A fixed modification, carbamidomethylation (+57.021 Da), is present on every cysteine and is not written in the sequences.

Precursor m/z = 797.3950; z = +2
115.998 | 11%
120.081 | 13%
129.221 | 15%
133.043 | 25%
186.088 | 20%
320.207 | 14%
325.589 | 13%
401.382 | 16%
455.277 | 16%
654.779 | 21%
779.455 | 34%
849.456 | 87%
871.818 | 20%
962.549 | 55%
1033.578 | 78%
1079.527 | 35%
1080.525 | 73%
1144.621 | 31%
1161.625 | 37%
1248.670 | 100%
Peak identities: 133.043 -> imm C(cam), 186.088 -> b(2)+, 849.456 -> y(7)+, 962.549 -> y(8)+, 1033.578 -> y(9)+, 1144.621 -> y(10)-NH3+, 1161.625 -> y(10)+, 1248.670 -> y(11)+
Candidates, best first: {"NACSQALLNYNAVR": "good, 90%"}
PTMs: only the fixed ones
Formula: C66H108N22O22S
Error: +1.6 ppm
Share of listed intensity explained: 61%
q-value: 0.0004
Neutral mass: 1592.775 Da
Stretches of unproven order: N1-A2, L8-R14

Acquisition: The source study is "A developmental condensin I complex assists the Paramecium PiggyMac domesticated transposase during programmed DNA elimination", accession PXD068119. Species of origin: Paramecium tetraurelia. The sample was digested using trypsin. Instrument: timsTOF Pro 2.